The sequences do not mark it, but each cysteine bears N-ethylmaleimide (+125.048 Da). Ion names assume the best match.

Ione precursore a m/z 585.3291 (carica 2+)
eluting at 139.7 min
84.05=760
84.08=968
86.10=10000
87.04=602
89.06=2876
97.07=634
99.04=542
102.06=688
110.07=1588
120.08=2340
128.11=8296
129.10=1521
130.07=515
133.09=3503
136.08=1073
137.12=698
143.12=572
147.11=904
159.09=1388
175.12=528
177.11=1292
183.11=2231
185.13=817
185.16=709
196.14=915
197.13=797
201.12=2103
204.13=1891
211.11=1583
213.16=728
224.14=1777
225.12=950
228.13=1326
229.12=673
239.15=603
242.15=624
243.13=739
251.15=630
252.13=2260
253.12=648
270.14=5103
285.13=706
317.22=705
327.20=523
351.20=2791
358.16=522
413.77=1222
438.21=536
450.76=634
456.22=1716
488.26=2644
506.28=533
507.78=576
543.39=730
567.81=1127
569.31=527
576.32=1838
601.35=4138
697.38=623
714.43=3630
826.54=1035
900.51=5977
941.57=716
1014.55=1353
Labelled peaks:
84.08: immonium K-NH3
86.10: immonium L/I
110.07: immonium H
120.08: immonium F
128.11: a1+
129.10: y1-H2O+
147.11: y1+
159.09: immonium W
204.13: y2+
242.15: a2+
251.15: internal LH
252.13: b2-H2O+
253.12: b2-NH3+
270.14: b2+
285.13: internal HF
351.20: y3+
438.21: b3-H2O+
450.76: y7++
456.22: b3+
488.26: y4+
507.78: y8++
569.31: b4+
576.32: prec-H2O++
601.35: y5+
714.43: y6+
900.51: y7+
1014.55: y8+
Interpretation: [+42.0106]-LNWILHFGK - fair, 70%
Observed mass: 1168.644 Da

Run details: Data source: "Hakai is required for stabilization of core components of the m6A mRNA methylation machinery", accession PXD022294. Species sampled: Drosophila melanogaster. Proteolysis was carried out with trypsin. Data were collected with HCD fragmentation on Q Exactive Plus.